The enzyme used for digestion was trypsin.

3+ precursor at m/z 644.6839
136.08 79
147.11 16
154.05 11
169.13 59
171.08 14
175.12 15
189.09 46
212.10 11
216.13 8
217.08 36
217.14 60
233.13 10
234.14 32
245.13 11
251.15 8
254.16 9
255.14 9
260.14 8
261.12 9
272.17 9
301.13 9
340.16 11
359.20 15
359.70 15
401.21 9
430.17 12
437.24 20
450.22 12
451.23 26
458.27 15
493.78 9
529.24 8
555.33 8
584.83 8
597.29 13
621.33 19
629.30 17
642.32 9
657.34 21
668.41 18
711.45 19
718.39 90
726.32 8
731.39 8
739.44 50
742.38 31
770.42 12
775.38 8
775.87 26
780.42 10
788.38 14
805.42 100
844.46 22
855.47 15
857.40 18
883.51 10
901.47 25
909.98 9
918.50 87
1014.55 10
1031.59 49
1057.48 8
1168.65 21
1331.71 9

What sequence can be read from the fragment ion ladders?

Given a precursor m/z of 644.6839 and a charge of 3+, the neutral mass equals 1931.030 Da.

We read the y series from the C-terminus, starting from water plus a proton (19.018):
y1 175.12: +156.10 = R
y2 272.17: +97.05 = P
y3 359.20: +87.03 = S
y4 458.27: +99.07 = V
y5 621.33: +163.06 = Y
y6 718.39: +97.06 = P
y7 805.42: +87.03 = S
y8 918.50: +113.08 = L/I
y9 1031.59: +113.09 = L/I
y10 1168.65: +137.06 = H
y11 1331.71: +163.06 = Y
Gap between the last y ion and the whole peptide (MH+): 600.33 = an unresolved gap

b ladder (N-terminus first), start = proton (1.007):
b2 245.13: +244.12 = a mass that would fit F + P, or L/I + M
b ion 901.47: +656.34 = an unresolved gap
b ion 1014.55: +113.08 = L/I

Across the two ladders, b 245.13 to the complement of y 1331.71: 356.20 = an unresolved gap

So far the sequence reads <244.12><356.20>YHLLSPYVSPR, with masses in place of the unread parts. Each L may be isoleucine.

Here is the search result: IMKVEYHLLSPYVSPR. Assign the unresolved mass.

Gap 244.12 -> IM (244.125)
Gap 356.20 -> KVE (356.206)
Its calculated mass is 1931.034 Da, and the precursor gives 1931.030.

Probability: 0.99
Matched peaks:
136.08  Imm-Y
175.12  y(1)
217.14  a(2)
233.13  int(PY-CO)
245.13  b(2)
251.15  int(HL)
254.16  y(2)-H2O
255.14  y(2)-NH3
260.14  int(MK)
261.12  int(PY)
272.17  y(2)
301.13  int(YH)
359.20  y(3)
359.70  y(6)^2
430.17  int(EYH)
451.23  b(7)^2
458.27  y(4)
529.24  int(VEYH)
584.83  y(10)^2
621.33  y(5)
718.39  y(6)
780.42  y(13)^2
805.42  y(7)
844.46  y(14)^2
901.47  b(7)
909.98  y(15)^2
918.50  y(8)
1014.55  b(8)
1031.59  y(9)
1168.65  y(10)
1331.71  y(11)